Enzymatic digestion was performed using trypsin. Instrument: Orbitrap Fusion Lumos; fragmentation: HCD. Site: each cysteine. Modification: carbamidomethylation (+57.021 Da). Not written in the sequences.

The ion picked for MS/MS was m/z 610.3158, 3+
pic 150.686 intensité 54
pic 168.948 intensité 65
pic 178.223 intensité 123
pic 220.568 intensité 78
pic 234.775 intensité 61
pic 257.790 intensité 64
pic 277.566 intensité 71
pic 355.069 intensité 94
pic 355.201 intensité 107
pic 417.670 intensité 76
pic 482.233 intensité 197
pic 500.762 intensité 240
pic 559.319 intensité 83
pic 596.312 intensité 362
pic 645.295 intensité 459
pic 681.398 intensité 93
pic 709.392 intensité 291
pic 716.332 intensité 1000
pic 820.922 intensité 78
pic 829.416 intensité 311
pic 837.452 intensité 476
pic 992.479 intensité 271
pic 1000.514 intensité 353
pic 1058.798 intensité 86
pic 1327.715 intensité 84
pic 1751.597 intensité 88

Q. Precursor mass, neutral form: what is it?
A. It is 1827.926 Da, since (m/z − 1.00728) × 3 gives that value.

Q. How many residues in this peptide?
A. Length: 15 residues.

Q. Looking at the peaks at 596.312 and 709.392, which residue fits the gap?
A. The distance between the peaks is 113.080, which fits the residue mass of leucine or isoleucine (L/I), 113.084.

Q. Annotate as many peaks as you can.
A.
y4 482.23
y5 +Y 645.30
y6 +A 716.33
y7 +I 829.42
y8 +Y 992.48
b5 596.31
b6 +L 709.39
b6++ 355.20
b7 +Q 837.45
b8 +Y 1000.51
b8++ 500.76
a6 681.40

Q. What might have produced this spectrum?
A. DRPNLLQYIAYSYGR (high)

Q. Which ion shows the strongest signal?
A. mz=716.332; ion=y6; description=the last 6 residues (AYSYGR), charge 1+

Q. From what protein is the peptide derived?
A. DUF5313 domain-containing protein (MSMEG_0537, A0QPW0), residues 8 to 22.

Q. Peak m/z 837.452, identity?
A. The signal at m/z 837.452 corresponds to b7, namely the first 7 residues (DRPNLLQ), charge 1+.

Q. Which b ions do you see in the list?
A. b5, b6, b7 and b8.